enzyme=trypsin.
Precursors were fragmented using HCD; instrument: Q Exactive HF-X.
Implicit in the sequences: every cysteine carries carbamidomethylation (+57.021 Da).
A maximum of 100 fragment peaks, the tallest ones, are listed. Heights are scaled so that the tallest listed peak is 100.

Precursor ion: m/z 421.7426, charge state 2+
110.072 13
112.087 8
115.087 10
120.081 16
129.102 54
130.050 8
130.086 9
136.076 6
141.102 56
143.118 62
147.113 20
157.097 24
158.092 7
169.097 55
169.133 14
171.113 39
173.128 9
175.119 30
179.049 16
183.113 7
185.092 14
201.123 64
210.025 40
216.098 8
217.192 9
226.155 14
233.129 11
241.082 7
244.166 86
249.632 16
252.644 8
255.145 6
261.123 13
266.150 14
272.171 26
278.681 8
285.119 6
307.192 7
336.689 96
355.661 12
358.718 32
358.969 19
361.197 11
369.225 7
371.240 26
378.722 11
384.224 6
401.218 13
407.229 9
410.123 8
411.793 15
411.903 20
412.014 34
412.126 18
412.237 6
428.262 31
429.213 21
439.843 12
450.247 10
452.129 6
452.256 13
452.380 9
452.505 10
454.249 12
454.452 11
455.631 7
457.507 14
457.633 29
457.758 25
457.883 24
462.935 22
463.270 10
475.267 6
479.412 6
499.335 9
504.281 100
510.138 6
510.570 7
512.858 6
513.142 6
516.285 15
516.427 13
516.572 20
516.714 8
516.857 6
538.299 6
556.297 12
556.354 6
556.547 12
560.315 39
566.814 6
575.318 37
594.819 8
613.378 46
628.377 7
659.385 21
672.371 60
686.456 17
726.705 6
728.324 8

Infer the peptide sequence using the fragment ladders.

The precursor m/z of 421.7426 at charge 2+ translates to a neutral mass of 841.471 Da.

y series from the C-terminal end, starting value H2O + H+ (19.018):
y1 147.113: +128.095 = K
y2 244.166: +97.053 = P
y3 407.229: +163.063 = Y
y4 504.281: +97.052 = P
y5 575.318: +71.037 = A
y6 672.371: +97.053 = P
Remaining mass between the last y ion and MH+: 170.11 = tentatively A + V, or G + L/I, order unknown

That gives <gap 170.11>PAPYPK; these steps do not settle the rest.

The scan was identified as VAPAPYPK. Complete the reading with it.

Gap 170.11 -> VA (170.106)
Peptide mass: 841.470 Da (calculated).

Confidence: secure, 99%
Labelled peaks: 147.113 y1, 244.166 y2, 407.229 y3, 504.281 y4, 252.644 y4++, 575.318 y5, 672.371 y6, 336.689 y6++, 171.113 b2, 129.102 y1-H2O, 130.086 y1-NH3, 226.155 y2-H2O, 143.118 a2, 266.150 internal PAP, 429.213 internal PAPY, 136.076 Imm-Y